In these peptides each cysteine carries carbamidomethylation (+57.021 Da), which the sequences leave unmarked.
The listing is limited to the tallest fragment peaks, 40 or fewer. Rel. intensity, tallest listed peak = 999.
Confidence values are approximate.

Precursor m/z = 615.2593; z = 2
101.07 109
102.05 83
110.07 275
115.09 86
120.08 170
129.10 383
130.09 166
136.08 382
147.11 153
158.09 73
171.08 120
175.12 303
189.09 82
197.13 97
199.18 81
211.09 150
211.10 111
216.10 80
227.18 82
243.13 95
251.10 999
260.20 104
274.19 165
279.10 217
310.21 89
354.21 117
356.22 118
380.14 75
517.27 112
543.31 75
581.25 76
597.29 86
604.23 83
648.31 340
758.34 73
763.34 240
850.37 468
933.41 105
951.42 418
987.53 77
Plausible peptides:
1) DYTSDMNEVR (prob. 0.99)
PTMs: none
Calculated mass: 1228.5030 Da
Matched intensity: 59%
Bond coverage: 7 of 9
Observed mass: 1228.504 Da
Order not fixed by the main ion series: D1-Y2, N7-E8
Interpreted peaks: a2+ (251.10), y7+ (850.37), y8+ (951.42), immonium Y (136.08), y5+ (648.31), y1+ (175.12), y6+ (763.34), b2+ (279.10), y2+ (274.19), internal-TS-H2O (171.08), y4+ (517.27), y8-H2O+ (933.41), immonium E (102.05), internal-TS (189.09), b3+ (380.14), y1-NH3+ (158.09)

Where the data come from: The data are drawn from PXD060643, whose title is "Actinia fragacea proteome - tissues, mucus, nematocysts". Sample source (organism): Actinia fragacea. Sample conditions: extract: SDT buffer protein extract, trypsin digest. Peptides were produced with trypsin as the protease. Mass spectrometer used: Q Exactive HF.